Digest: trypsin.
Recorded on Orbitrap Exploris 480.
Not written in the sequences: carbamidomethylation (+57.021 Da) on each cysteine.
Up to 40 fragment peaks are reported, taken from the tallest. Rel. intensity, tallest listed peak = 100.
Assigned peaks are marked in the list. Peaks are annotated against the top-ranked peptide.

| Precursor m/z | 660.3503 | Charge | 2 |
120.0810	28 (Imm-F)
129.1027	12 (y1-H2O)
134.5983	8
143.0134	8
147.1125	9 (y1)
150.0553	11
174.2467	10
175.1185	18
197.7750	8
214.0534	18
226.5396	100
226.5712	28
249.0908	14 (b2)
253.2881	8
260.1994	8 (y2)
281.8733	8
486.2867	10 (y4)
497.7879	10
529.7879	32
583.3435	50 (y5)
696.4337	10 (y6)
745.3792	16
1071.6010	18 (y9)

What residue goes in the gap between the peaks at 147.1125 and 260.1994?
The gap amounts to 113.0869; the matching residue is leucine or isoleucine (L/I) at residue mass 113.0841.

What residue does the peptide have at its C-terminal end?
That is lysine (K).

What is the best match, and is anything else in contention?
TM[+15.9949]FDILPPELK
Est. probability: 0.99

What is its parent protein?
TauD/TfdA-like domain-containing protein (FOMPIDRAFT_1026099, S8DQ07, Fomitopsis schrenkii), residues 207 to 217.

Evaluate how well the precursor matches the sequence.
Taking 660.3494 as the calculated m/z, the error equals +1.3 ppm.

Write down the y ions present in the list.
y1, y2, y4, y5, y6 and y9.